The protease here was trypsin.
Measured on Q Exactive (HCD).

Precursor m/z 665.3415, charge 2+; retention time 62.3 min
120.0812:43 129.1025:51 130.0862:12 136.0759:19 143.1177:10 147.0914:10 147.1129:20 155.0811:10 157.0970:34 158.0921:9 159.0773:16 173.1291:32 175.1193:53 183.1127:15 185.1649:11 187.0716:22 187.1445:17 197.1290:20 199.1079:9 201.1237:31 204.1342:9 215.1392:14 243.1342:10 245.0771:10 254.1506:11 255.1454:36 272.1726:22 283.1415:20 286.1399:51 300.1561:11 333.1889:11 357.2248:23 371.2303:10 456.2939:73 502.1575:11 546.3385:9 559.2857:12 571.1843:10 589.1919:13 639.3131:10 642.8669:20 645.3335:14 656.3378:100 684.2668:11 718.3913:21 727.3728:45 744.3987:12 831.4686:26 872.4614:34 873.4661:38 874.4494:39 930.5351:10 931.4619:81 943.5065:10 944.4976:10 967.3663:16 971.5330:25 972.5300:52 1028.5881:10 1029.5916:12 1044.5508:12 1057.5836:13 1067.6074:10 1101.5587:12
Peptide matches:
* VGEIGFAPPEASR [99%]
Modified residues: none
Molecular formula: C59H92N16O19
Calculated monoisotopic mass: 1328.6725 Da
Matched intensity: 39%
Bonds covered: 9 of 12
Measured neutral mass: 1328.668 Da
Ion assignments:
- 656.3378: y6
- 931.4619: y9
- 175.1193: y1
- 286.1399: b3
- 129.1025: a2
- 727.3728: y7
- 120.0812: F immonium
- 874.4494: y8
- 157.0970: b2
- 1044.5508: y10
- 559.2857: y5
- 300.1561: internal GEI
- 333.1889: y3
- 639.3131: y6-NH3
- 158.0921: y1-NH3